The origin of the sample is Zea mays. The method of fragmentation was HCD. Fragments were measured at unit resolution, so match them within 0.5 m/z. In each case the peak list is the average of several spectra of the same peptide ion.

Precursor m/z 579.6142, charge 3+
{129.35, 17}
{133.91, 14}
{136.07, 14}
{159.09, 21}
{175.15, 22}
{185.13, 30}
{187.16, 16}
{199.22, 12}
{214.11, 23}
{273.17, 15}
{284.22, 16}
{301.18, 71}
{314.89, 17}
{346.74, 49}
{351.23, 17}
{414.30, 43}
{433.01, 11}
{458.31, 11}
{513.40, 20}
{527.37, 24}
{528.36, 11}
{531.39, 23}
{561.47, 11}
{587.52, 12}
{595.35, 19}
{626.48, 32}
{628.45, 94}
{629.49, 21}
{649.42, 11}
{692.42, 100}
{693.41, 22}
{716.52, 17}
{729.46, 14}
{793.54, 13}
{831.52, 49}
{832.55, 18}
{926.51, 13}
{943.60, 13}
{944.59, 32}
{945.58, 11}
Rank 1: YHLLVC(cam)GTTPC(cam)M(ox)IR
Confidence: 0.99
Mods: carbamidomethylation on C6, carbamidomethylation on C11 and oxidation on M12; Formula: C74H121N21O21S3; Theoretical neutral mass: 1735.8208 Da; Intensity explained: 50%; Cleavages seen: 8 of 13
Marked peaks:
m/z 175.15: y1
m/z 595.35: y4
m/z 692.42: y5
m/z 346.74: y5²⁺
m/z 793.54: y6
m/z 301.18: b2
m/z 414.30: b3
m/z 527.37: b4
m/z 626.48: b5
m/z 944.59: b8
m/z 926.51: b8-H2O
m/z 716.52: b12-H2O²⁺
m/z 273.17: a2
m/z 136.07: immonium Y
m/z 693.41: y5 M+1
m/z 945.58: b8 M+1